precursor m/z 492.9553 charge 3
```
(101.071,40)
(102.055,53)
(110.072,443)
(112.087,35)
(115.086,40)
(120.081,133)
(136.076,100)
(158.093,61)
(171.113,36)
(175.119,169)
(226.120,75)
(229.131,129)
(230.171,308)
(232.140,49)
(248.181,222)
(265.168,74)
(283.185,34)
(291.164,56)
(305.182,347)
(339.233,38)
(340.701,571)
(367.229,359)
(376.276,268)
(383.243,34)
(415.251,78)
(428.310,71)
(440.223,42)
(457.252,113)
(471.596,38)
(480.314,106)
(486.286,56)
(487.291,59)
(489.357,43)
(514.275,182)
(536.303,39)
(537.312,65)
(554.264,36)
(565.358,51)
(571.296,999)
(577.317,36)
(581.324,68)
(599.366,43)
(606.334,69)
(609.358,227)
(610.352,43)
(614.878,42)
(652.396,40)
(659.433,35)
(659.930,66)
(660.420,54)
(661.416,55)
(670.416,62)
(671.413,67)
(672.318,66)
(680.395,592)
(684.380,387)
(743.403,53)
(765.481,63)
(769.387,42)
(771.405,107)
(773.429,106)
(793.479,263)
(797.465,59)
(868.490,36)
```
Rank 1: (+229.16)-HIEALLGGPQGR
Probability correct: 0.99
Mods: a TMT 6/10/11-plex tag on the N-terminus | Formula: C62[13C]4H110N19[15N]O18 | Mass error: +2.0 ppm | Matched intensity: 70% | Neutral mass: 1475.844 Da | Residues whose order the peaks leave open: P9-Q10
Peak assignments:
101.071  Q immonium
102.055  E immonium
110.072  H immonium
112.087  R-NH3 immonium
158.093  y1-NH3
171.113  int LG
175.119  y1
226.120  int PQ
229.131  y4^2+
230.171  whole tag
232.140  y2
305.182  b3^2+
339.233  a1
340.701  b4^2+
367.229  b1
440.223  y4-NH3
457.252  y4
480.314  b2
514.275  y5
554.264  y6-NH3
571.296  y6
609.358  b3
652.396  a4
680.395  b4
684.380  y7
765.481  a5
793.479  b5
797.465  y8

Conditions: Derived from Rattus norvegicus. The sample: material: adenohypophysis; multiplexed conditions: negative control and GnRH (gonadorelin) treated. Protease used: trypsin. The peptide ions were fragmented by HCD; the mass spectrometer was Q Exactive HF.